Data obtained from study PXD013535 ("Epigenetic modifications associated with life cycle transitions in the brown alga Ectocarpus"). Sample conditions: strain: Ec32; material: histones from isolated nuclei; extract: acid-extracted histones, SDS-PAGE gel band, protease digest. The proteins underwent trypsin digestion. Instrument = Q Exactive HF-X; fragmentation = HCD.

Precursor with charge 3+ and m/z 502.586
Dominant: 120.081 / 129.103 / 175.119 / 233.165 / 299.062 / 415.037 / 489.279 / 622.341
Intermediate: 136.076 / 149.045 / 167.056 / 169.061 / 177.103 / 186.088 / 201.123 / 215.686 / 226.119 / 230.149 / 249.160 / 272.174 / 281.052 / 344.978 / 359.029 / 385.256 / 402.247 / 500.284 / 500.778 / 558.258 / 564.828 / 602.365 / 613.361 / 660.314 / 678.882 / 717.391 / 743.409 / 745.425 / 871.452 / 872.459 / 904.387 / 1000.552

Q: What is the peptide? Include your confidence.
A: TKDLSDEDISNLR [high]

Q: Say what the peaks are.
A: 489.279: y4+ | 175.119: y1+ | 904.387: b8+ | 602.365: y5+ | 717.391: y6+ | 660.314: b6+ | 402.247: y3+ | 230.149: b2+

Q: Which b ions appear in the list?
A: b2, b6 and b8.

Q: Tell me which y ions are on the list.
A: y1, y3, y4, y5 and y6.

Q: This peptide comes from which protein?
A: Small ribosomal subunit protein uS13c (rps13, D1J733), residues 49 to 61.

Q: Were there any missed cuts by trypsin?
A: The peptide has 1, after K2.